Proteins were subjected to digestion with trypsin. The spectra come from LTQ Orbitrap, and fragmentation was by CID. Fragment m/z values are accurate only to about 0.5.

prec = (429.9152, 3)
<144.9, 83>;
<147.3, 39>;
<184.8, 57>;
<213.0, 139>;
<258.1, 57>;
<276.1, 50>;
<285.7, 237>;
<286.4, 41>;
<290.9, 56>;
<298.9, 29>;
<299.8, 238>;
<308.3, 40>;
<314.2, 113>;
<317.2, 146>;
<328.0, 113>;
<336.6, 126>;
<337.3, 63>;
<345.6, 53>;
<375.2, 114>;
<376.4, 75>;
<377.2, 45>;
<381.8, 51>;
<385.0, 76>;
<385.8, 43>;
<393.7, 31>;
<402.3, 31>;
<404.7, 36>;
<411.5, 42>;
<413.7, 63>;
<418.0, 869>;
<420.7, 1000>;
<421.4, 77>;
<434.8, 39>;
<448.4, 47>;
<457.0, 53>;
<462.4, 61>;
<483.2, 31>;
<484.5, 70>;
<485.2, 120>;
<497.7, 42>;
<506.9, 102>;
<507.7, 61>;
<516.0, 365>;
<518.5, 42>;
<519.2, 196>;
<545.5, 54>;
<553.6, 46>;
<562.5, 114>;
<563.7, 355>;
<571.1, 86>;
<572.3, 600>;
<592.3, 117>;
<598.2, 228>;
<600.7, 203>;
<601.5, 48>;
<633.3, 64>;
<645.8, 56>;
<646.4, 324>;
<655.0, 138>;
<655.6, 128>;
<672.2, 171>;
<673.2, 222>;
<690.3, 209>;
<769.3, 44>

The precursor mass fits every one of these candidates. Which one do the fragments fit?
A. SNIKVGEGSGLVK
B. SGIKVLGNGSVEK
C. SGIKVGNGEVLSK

B (SGIKVLGNGSVEK). Per candidate, the matched b and y ions number 6 for A, 27 for B and 11 for C.

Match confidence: 99%
Labelled peaks: 572.3 is y_11++ | 516.0 is y_10++ | 299.8 is b_6++ | 598.2 is b_6 | 673.2 is y_7-NH3 | 690.3 is y_7 | 600.7 is y_12++ | 519.2 is y_5 | 317.2 is y_6++ | 485.2 is b_5 | 375.2 is y_3 | 562.5 is b_12-H2O++ | 328.0 is b_7++ | 506.9 is b_11++ or y_10-H2O++ | 571.1 is b_12++ | 144.9 is b_2 | 633.3 is y_6 | 413.7 is b_9++ | 345.6 is y_7++ | 276.1 is y_2 | 769.3 is b_8 | 402.3 is y_8++